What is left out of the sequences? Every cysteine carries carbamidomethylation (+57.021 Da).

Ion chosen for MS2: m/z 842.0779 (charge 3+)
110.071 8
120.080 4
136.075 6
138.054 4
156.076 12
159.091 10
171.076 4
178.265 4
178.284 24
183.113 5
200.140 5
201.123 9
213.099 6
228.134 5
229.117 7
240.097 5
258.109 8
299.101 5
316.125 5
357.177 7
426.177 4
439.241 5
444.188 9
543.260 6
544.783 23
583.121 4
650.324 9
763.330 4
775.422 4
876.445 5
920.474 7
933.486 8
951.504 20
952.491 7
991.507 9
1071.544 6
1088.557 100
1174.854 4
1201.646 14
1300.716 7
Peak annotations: y1 156.076, y2 213.099, y7 650.324, y10 920.474, y11 991.507, y12 1088.557, y12(2+) 544.783, y13 1201.646, y14 1300.716, b2 229.117, y12-NH3 1071.544, b8-H2O 763.330, a2 201.123, internal QV-CO 200.140, internal QV 228.134, internal EQ-H2O 240.097, internal EQ 258.109, internal EQV 357.177, internal WEQ-H2O 426.177, internal PAGGR 439.241, internal WEQ 444.188, internal WEQV 543.260, immonium H 110.071, immonium Y 136.075, immonium W 159.091
Assignment: LDSTSGGYWEQVIPAGGRPPAATGH, 0.90
Formula: C111H166N32O36
Theoretical neutral mass: 2523.2142 Da
Precursor error: -0.9 ppm
Backbone bonds with an ion: 9 of 24
Organism: Homo sapiens
Measured neutral mass: 2523.212 Da
Residues the ladder does not order: L1-D2, S3-Q11, G16-R18, P19-T23

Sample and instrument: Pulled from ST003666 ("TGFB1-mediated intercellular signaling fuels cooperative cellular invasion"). This one is from Homo sapiens. Recorded for this sample: material: conditioned medium; strain: follower subpopulation. The enzyme used for digestion was trypsin. Peptides were fragmented with HCD and the spectra were recorded on Thermo Orbitrap Fusion Lumos Tribrid.